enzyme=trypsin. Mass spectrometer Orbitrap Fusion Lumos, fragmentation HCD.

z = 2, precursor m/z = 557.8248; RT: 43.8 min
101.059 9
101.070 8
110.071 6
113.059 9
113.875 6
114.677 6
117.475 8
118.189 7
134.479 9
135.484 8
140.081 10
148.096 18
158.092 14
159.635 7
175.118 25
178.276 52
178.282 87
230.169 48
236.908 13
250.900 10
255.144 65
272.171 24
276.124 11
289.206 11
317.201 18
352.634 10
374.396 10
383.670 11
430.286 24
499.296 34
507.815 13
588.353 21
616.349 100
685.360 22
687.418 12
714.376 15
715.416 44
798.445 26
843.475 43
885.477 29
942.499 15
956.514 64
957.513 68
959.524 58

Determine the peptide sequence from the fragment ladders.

The 2+ precursor at m/z 557.8248 corresponds to a neutral mass of 1113.635 Da.

y ladder as read from the C-terminus, with water plus a proton (19.018) as the base:
y1 175.118: +156.100 = R
y2 272.171: +97.053 = P
y4 499.296: +227.125 = a gap that may be A + R, or L/I + N, or Q + V (this step gives no order)
y? 685.360: +186.064 = a gap that may be W, or A + D, or E + G (this step gives no order)
y? 798.445: +113.085 = L/I
MH+ minus the last y ion: 316.20 = S with the terminal +229.16

The b ions, taken from the N-terminus, build up from a proton (1.007):
b1 317.201: +316.194 = S with the terminal +229.16
b2 430.286: +113.085 = L/I
b? 616.349: +186.063 = a gap that may be W, or A + D, or E + G (this step gives no order)
b? 715.416: +99.067 = V
b? 843.475: +128.059 = Q
Going from the last b ion to the whole peptide (MH+ minus water): 253.16 = a gap that may be P + R (this step gives no order)

What the steps support is [+229.1629]-SL[186.063 Da]VQPR; they leave the rest open. L stands for leucine or isoleucine, which have the same mass.

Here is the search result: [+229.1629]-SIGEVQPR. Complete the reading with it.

186.063: GE, 186.064 by calculation
The whole peptide comes to 1113.635 Da, against 1113.635 measured.

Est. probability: 0.99
Marked peaks:
mz,ion
101.070,imm. Q
158.092,y(1)-NH3
175.118,y(1)
230.169,whole tag
255.144,y(2)-NH3
272.171,y(2)
289.206,a(1)
317.201,b(1)
430.286,b(2)
499.296,y(4)
588.353,a(4)
616.349,b(4)
685.360,y(6)
687.418,a(5)
715.416,b(5)
798.445,y(7)
843.475,b(6)